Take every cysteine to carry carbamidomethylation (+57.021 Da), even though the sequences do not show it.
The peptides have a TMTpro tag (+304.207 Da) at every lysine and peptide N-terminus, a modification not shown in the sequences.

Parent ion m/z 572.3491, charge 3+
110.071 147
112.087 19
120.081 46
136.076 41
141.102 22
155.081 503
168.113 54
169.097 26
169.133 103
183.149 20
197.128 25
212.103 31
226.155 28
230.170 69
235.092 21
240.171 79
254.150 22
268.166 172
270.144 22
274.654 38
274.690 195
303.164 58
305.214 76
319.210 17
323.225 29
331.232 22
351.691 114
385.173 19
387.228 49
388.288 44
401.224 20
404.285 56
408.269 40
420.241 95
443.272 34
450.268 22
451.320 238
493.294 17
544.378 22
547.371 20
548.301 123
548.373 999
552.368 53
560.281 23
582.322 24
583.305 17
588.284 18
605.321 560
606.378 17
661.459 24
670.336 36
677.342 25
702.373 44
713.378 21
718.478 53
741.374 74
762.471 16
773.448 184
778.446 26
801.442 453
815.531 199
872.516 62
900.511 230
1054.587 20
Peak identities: 451.320 y1 | 548.373 y2 | 274.690 y2^2 | 661.459 y3 | 331.232 y3^2 | 718.478 y4 | 815.531 y5 | 408.269 y5^2 | 420.241 b1 | 548.301 b2 | 605.321 b3 | 702.373 b4 | 801.442 b5 | 900.511 b6 | 1054.587 b8 | 773.448 a5 | 872.516 a6 | 155.081 int GP | 169.133 int PV-28 | 197.128 int PV | 254.150 int GPV | 268.166 int PGL | 450.268 int PVVPG | 305.214 whole tag
Match: DQGPVVPGLPK
Estimated confidence: confident
Runners-up: nothing close
Modifications: only the fixed ones
Formula: C66[13C]14H133N15[15N]4O21
Monoisotopic mass: 1714.0275 Da
Precursor mass error: -1.2 ppm
Bond coverage: 10 of 10
Species: Mus musculus
Neutral mass: 1714.025 Da
Order not fixed by the main ion series: none

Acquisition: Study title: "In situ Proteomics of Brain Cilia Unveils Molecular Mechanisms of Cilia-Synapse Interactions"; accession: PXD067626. The sample is from Mus musculus. Recorded for this sample: extract: streptavidin-enriched biotinylated proteins; fraction: fraction 6. The sample was digested using trypsin. Note that fragmentation was by HCD.